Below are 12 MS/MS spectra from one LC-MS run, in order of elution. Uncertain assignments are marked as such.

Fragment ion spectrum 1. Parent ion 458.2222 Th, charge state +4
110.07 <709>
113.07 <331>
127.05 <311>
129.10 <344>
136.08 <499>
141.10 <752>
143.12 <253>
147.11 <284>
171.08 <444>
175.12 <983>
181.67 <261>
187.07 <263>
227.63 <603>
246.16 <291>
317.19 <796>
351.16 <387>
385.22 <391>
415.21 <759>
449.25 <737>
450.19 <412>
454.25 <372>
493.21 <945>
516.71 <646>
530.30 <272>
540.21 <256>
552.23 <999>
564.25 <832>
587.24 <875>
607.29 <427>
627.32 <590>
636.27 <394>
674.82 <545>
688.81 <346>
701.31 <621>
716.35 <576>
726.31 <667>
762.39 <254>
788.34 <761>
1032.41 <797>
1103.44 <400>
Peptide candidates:
#1 REEGDLRENGGYHAAR | good
PTMs: none
Molecular formula: C74H116N28O27
Organism: Mycobacterium tuberculosis
Measured neutral mass: 1828.860 Da
Peak identities:
110.07  immonium H
136.08  immonium Y
175.12  y1+
227.63  y4++
246.16  y2+
317.19  y3+
385.22  internal DLR
415.21  y11+++
454.25  y4+
587.24  b5+
607.29  b11++
688.81  b12++

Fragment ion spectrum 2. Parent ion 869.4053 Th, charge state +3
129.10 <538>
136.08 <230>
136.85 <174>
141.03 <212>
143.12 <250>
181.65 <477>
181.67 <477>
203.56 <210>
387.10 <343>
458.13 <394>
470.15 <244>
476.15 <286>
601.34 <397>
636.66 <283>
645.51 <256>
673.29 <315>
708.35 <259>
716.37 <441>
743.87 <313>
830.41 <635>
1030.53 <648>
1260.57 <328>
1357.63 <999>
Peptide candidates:
#1 GLMSHM[+15.9949]VYADKPDDSINDVQAQR | tentative
#2 GLM[+15.9949]SHMVYADKPDDSINDVQAQR | tentative
Organism: Mycobacterium tuberculosis
Measured neutral mass: 2605.194 Da
Peak identities under the best match:
136.08  immonium Y
143.12  a2+
601.34  y5+
673.29  b6+
716.37  y6+
830.41  y7+
1030.53  y9+
1357.63  y12+

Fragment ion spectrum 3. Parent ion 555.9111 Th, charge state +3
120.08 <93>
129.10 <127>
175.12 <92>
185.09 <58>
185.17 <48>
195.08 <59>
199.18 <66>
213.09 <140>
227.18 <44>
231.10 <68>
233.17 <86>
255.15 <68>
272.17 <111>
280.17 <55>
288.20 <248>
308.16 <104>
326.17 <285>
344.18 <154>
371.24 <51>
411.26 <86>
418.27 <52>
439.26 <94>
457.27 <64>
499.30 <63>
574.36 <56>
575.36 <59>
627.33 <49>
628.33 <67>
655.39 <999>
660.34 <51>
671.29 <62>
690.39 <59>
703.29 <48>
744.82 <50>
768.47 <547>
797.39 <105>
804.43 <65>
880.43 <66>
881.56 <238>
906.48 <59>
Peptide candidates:
#1 IFDC[+57.0215]WM[+15.9949]HEQDIR | good
PTMs: carbamidomethylation on C4 and oxidation on M6
Molecular formula: C72H104N20O22S2
Organism: Mycobacterium tuberculosis
Measured neutral mass: 1664.711 Da
Peak identities:
120.08  immonium F
175.12  y1+
233.17  a2+
288.20  y2+
660.34  y5+
671.29  y10-CH4SO++
703.29  y10++
797.39  y6+
880.43  y7-CH4SO+
Likely co-fragmented peptide: ETLLVGQVPR/2 at m/z 556.33, with b2+ 231.10, y2+ 272.17, b3+ 344.18, y3+ 371.24, b4+ 457.27, y4+ 499.30, y6+ 655.39, y7+ 768.47, y8+ 881.56

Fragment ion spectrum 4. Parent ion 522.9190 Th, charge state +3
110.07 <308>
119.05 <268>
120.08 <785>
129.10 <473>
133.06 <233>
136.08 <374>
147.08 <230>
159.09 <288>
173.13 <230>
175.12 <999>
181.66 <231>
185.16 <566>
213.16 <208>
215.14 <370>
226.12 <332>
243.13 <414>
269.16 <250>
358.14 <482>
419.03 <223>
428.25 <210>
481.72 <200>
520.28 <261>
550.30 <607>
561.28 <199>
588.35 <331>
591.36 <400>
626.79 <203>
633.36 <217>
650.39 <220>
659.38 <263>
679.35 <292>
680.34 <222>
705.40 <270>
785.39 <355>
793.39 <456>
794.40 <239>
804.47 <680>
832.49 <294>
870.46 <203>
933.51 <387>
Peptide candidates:
#1 GGSIMAAWC[+57.0215]LAHHR | good
PTMs: carbamidomethylation on C9
Molecular formula: C67H103N23O17S2
Organism: Mycobacterium tuberculosis
Measured neutral mass: 1565.735 Da
Peak identities:
110.07  immonium H
159.09  immonium W
175.12  y1+
481.72  y7-NH3++
520.28  y4+
561.28  y9++
626.79  y10++
633.36  y5+
793.39  y6+
Likely co-fragmented peptide: IEVNPFVTK/2 at m/z 523.80, with b2+ 243.13, y5+ 591.36, y6+ 705.40, y7+ 804.47, y8+ 933.51

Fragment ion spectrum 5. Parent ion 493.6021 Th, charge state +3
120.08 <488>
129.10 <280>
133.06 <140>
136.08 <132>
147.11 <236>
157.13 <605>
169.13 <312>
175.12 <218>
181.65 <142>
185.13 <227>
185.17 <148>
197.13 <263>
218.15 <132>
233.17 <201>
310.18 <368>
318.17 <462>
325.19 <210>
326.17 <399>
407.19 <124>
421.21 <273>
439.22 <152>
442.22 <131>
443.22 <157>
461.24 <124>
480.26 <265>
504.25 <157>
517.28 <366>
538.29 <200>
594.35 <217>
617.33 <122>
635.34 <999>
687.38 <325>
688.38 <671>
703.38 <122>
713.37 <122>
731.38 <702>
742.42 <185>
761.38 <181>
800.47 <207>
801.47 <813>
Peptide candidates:
#1 KDYPLGGIPVEYK | firm
PTMs: none
Molecular formula: C70H107N15O20
Organism: Mycobacterium tuberculosis
Measured neutral mass: 1477.784 Da
Peak identities:
129.10  y1-H2O+
136.08  immonium Y
147.11  y1+
310.18  y2+
318.17  y5++
325.19  internal PLGG
326.17  internal PVE
407.19  b3+
421.21  y3-H2O+
439.22  y3+
504.25  b4+
538.29  y4+
617.33  b5+
635.34  y5+
703.38  a7+
713.37  b7-H2O+
731.38  b7+

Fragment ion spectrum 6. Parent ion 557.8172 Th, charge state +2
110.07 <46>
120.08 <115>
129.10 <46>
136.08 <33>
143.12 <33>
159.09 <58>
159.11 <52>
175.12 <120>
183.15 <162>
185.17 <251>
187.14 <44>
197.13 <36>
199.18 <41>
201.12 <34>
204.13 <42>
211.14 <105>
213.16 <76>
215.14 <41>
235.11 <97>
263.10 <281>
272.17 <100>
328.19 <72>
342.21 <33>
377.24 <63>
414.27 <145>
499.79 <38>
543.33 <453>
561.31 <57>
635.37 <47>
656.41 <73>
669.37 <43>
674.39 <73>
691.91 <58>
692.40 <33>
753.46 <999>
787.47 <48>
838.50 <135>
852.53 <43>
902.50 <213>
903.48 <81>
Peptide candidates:
#1 FDVPLPTAVR | firm
PTMs: none
Molecular formula: C52H83N13O14
Organism: Mycobacterium tuberculosis
Measured neutral mass: 1113.620 Da
Peak identities:
120.08  immonium F
175.12  y1+
183.15  internal PL-CO
197.13  internal VP
211.14  internal PL
235.11  a2+
263.10  b2+
272.17  y5++
377.24  y7++
543.33  y5+
656.41  y6+
669.37  b6+
753.46  y7+
852.53  y8+
Likely co-fragmented peptide: VIDLIM[+15.9949]PIGK/2 at m/z 557.83, with y2+ 204.13, b2+ 213.16, b3+ 328.19, y4+ 414.27, y5+ 561.31, y6+ 674.39, y8+ 902.50

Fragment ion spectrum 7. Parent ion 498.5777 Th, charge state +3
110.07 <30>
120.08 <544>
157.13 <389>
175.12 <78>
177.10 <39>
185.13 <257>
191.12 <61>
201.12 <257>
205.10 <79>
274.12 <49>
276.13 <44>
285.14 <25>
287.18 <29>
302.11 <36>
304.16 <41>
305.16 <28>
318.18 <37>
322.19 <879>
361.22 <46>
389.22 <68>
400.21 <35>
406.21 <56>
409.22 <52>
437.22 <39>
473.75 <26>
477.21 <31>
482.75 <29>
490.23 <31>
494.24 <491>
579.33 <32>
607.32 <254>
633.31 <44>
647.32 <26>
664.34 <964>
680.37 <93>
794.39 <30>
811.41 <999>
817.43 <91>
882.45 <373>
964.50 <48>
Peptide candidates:
#1 DIDWFHTQYLR | firm
PTMs: none
Molecular formula: C70H96N18O19
Organism: Mycobacterium tuberculosis
Measured neutral mass: 1492.711 Da
Peak identities:
110.07  immonium H
120.08  immonium F
175.12  y1+
201.12  a2+
400.21  y6-H2O++
409.22  y6++
473.75  y7-H2O++
482.75  y7++
579.33  y4+
633.31  y9++
680.37  y5+
817.43  y6+
964.50  y7+
Likely co-fragmented peptide: LAFGIGDFR/2 at m/z 498.27, with b2+ 185.13, y2+ 322.19, b4+ 389.22, y3+ 437.22, y4+ 494.24, y5+ 607.32, y6+ 664.34, y7+ 811.41, y8+ 882.45

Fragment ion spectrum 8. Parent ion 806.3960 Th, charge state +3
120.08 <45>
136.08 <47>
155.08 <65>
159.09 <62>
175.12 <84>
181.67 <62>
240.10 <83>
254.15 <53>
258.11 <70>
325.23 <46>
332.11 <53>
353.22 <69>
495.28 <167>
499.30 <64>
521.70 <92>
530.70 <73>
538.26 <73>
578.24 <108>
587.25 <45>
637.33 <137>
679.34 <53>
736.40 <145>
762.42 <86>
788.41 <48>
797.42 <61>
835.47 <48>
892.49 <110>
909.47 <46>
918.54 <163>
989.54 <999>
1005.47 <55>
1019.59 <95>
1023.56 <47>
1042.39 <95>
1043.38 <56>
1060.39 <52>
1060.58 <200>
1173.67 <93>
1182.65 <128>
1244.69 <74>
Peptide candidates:
#1 EQWDDGNNTLALAPGVVVAYER | firm
PTMs: none
Molecular formula: C106H161N29O36
Organism: Mycobacterium tuberculosis
Measured neutral mass: 2416.166 Da
Peak identities:
136.08  immonium Y
155.08  internal PG
159.09  immonium W
175.12  y1+
240.10  b2-H2O+
254.15  internal PGV
258.11  b2+
353.22  internal ALAP
495.28  y9++
538.26  y4+
637.33  y5+
736.40  y6+
835.47  y7+
892.49  y8+
989.54  y9+
1042.39  b9-H2O+
1043.38  b9-NH3+
1060.39  b9+
1060.58  y10+
1173.67  y11+
1244.69  y12+

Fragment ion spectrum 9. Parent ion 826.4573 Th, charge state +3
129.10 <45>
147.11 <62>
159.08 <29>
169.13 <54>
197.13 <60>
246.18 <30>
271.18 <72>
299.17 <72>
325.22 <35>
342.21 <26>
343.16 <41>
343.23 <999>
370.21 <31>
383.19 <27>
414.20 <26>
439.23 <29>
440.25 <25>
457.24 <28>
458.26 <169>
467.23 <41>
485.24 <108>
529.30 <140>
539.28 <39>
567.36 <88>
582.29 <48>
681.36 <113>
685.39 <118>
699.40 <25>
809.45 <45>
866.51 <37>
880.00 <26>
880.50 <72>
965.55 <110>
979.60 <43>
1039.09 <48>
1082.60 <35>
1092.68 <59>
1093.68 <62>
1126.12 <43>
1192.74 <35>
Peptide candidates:
#1 AGVSSFGISGTNAHVIIEAVPVVPR | tentative
Measured neutral mass: 2476.350 Da
Peak identities:
567.36  y5+
866.51  y8+
880.00  y17++
979.60  y9+
1092.68  y10+
1093.68  y10+ iso1

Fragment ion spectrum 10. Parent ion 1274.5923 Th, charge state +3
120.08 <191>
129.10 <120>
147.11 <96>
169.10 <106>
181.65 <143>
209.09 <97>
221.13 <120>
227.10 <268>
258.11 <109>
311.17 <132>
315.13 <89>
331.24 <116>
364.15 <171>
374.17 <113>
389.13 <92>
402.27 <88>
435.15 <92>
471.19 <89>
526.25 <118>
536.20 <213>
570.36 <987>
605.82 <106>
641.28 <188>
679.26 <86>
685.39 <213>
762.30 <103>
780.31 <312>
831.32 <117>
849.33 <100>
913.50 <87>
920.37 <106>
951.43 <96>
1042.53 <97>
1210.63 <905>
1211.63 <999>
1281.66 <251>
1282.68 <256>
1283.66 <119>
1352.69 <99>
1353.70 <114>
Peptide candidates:
#1 [+42.0106]-TTFDGDTSAGEAVDLTEANAFQDAAAPAEEVDPAAALK | good
PTMs: acetylation on the N-terminus
Molecular formula: C163H249N41O65
Organism: Mycobacterium tuberculosis
Measured neutral mass: 3820.755 Da
Peak identities:
120.08  immonium F
129.10  y1-H2O+
147.11  y1+
169.10  internal AP
227.10  b2-H2O+
258.11  internal AGE
311.17  internal AAAP
315.13  internal EAN
331.24  y3+
364.15  internal TFD
374.17  b3-H2O+
389.13  internal DGDT
402.27  y4+
435.15  internal FDGD
526.25  internal PAEEV
570.36  y6+
605.82  y12++
641.28  internal PAEEVD
679.26  b6+
685.39  y7+
762.30  b7-H2O+
780.31  b7+
849.33  b8-H2O+
913.50  y9+
920.37  b9-H2O+
1042.53  y10+
1210.63  y12+
1211.63  y12+ iso1
1281.66  y13+
1282.68  y13+ iso1
1352.69  y14+
1353.70  y14+ iso1

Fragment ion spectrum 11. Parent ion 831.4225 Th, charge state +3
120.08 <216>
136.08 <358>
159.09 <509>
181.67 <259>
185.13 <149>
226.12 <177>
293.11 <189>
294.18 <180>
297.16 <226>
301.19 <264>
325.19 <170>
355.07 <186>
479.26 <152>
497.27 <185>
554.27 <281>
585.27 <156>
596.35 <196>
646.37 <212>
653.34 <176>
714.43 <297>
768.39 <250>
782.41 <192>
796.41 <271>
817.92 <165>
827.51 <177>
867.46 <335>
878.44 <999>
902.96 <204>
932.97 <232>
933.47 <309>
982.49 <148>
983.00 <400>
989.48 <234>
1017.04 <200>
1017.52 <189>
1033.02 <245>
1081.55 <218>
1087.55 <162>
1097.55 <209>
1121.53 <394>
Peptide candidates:
#1 LAWPAQTVVYEIDQPQVMEFK | good
PTMs: none
Molecular formula: C116H174N26O33S
Organism: Mycobacterium tuberculosis
Measured neutral mass: 2491.246 Da
Peak identities:
120.08  immonium F
136.08  immonium Y
159.09  immonium W
185.13  b2+
226.12  internal QP
293.11  internal YE
294.18  y2+
297.16  internal PAQ
325.19  internal PQV
497.27  internal PAQTV
554.27  y4+
585.27  internal PQVME
653.34  y5+
768.39  b7+
867.46  b8+
878.44  y7+
989.48  y8-NH3+
1121.53  y9+

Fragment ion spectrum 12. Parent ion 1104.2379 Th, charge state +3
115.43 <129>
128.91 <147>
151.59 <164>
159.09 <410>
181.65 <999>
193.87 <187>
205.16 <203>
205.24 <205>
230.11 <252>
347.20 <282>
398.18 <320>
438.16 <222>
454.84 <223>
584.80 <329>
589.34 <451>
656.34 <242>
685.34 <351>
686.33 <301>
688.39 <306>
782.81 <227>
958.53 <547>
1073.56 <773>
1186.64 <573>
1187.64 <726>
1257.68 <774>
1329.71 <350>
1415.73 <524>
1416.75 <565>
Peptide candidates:
#1 LM[+15.9949]AGAGPAPMLAAAAGWQTLSAALDAQAVELTAR | fair
#2 LMAGAGPAPM[+15.9949]LAAAAGWQTLSAALDAQAVELTAR | speculative
Organism: Mycobacterium tuberculosis
Measured neutral mass: 3309.692 Da
Peak identities under the best match:
159.09  immonium W
230.11  internal QT
347.20  y3+
589.34  y5+
656.34  y13-NH3++
685.34  b8+
688.39  y6+
958.53  y9+
1073.56  y10+
1186.64  y11+
1187.64  y11+ iso1
1257.68  y12+
1415.73  y14+

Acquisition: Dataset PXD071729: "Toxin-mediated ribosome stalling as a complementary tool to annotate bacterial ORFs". This sample is of Mycobacterium tuberculosis H37Rv origin. Proteolysis was carried out with trypsin. MS used: Orbitrap Eclipse.